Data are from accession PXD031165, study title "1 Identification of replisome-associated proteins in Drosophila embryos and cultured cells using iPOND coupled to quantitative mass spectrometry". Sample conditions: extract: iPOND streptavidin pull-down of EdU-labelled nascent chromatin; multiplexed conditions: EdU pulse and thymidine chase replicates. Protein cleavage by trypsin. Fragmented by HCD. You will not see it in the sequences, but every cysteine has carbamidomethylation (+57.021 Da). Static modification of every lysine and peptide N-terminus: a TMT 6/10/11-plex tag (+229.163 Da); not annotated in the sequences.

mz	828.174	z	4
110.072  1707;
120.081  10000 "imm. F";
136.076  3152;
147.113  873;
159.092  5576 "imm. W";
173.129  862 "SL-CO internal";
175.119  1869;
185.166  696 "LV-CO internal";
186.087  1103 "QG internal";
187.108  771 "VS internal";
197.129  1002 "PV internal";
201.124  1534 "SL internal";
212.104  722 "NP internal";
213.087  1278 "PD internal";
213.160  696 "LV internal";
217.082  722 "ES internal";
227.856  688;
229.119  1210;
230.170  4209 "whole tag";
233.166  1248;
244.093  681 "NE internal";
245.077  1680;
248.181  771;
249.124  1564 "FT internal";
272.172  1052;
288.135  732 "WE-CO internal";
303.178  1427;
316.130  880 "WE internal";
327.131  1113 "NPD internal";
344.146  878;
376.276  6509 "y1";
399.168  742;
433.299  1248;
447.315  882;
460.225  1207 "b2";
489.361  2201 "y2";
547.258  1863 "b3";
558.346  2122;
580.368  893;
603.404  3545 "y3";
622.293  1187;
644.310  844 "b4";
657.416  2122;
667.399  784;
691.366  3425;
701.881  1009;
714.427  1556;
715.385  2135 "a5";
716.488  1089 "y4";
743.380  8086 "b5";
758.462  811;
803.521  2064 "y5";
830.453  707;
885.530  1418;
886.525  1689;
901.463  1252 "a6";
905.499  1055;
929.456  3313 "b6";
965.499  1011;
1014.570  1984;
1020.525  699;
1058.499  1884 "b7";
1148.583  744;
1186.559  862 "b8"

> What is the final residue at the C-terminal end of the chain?
Lysine [K].

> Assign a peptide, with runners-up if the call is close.
DDSPVWEQGFTFLVSNPDNESLNIK
Conf.: 0.99

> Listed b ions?
b2, b3, b4, b5, b6, b7 and b8.

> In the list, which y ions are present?
y1, y2, y3, y4 and y5.

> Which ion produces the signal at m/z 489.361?
Ion y2 is the peak at m/z 489.361: the last 2 residues (IK), charge 1+.

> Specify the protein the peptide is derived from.
Extended synaptotagmin-like protein 2, isoform C (Esyt2, A0A0B4K6F9), residues 541 to 565; number of other genes with the same peptide: 1.